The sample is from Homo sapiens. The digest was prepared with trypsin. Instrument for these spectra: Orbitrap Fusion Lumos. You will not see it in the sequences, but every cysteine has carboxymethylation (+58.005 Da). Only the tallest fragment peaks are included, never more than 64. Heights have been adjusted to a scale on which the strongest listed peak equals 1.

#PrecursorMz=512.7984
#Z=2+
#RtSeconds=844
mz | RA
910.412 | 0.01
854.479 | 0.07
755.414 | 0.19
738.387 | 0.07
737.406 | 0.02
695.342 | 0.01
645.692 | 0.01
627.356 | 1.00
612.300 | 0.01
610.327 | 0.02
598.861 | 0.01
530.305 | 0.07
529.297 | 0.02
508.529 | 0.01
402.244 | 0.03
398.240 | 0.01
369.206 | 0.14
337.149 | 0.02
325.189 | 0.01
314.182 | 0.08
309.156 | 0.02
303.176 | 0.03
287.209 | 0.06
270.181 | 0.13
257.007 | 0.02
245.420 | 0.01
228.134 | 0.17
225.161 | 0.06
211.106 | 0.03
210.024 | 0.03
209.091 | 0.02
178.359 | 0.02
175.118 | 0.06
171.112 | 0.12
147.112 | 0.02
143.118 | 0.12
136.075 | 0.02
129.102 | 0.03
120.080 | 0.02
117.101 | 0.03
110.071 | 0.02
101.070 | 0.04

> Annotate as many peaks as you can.
Imm-Q (101.070), a2 (143.118), b2 (171.112), y1 (175.118), int. VQ (228.134), b3 (270.181), y2 (303.176), y6^2 (314.182), b4 (398.240), y3 (402.244), y5 (530.305), y6-NH3 (610.327), y6 (627.356), y7-NH3 (738.387), y7 (755.414), y8 (854.479)

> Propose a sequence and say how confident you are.
* GLVQPGAVQR, confident

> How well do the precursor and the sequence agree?
Referenced to the computed m/z of 512.7985, the error is -0.3 ppm.